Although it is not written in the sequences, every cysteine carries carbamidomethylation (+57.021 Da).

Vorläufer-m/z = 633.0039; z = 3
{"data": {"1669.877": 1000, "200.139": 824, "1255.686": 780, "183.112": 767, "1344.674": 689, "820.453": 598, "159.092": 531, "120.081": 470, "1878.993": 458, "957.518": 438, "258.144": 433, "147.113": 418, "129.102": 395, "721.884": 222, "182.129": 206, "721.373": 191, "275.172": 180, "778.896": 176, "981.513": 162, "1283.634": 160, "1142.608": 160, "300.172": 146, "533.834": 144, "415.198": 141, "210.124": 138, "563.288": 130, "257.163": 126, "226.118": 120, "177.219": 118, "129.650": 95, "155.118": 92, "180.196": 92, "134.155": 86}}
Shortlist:
#1 QVLDWLANHGEVFLQK, probability 99%
Mods: none
Molecular formula: C88H133N23O24
Calculated monoisotopic mass: 1895.9894 Da
Matched intensity: 75%
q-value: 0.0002
Order taken from the database: Q1-V2, A7-N8, G10-L14
Peak labels: 120.081 imm. F, 129.102 y1-H2O, 147.113 y1, 159.092 imm. W, 200.139 a2, 210.124 b2-H2O, 257.163 y2-H2O, 258.144 y2-NH3, 275.172 y2, 300.172 internal WL, 415.198 internal LDW, 563.288 y10-NH3++, 721.373 y12++, 778.896 y13++, 820.453 y7, 957.518 y8, 1142.608 y10, 1255.686 y11, 1344.674 b12-H2O, 1669.877 y14

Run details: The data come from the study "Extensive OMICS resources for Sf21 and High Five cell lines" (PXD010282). Organisms in this study: Spodoptera frugiperda and Trichoplusia ni. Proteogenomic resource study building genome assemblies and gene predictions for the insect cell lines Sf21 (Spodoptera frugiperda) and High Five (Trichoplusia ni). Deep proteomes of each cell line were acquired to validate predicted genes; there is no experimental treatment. Digestion: trypsin. Peaks come from MaxQuant's processed lists, in which most multiply charged fragments are given as 1+.